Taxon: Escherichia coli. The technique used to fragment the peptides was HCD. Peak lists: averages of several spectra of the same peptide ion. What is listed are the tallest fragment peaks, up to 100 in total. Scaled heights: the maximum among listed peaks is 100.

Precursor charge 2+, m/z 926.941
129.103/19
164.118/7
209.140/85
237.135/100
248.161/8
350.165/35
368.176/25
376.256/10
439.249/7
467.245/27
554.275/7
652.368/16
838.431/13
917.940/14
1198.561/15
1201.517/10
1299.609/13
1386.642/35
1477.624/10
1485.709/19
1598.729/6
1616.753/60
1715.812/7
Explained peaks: 129.103 y1-18, 209.140 a2, 237.135 b2, 248.161 y2, 350.165 b3-18, 368.176 b3, 376.256 y3, 439.249 a4, 467.245 b4, 554.275 b5, 652.368 y5, 838.431 y7, 917.940 precursor-18^2, 1198.561 y11, 1201.517 b12, 1299.609 y12, 1386.642 y13, 1477.624 b14, 1485.709 y14, 1598.729 y15-18, 1616.753 y15, 1715.812 y16
Sequence: HVMVSTGTSDADFEKTK
ID confidence: almost certain
Also possible: none in contention
Mods: none; Calculated monoisotopic mass: 1851.8673 Da; Backbone bonds with an ion: 10 of 16; Protein: GMP reductase (guaC, P60560); Protein positions: 98-114; Order not fixed by the main ion series: G7-D10, A11-D12, F13-E14, T16-K17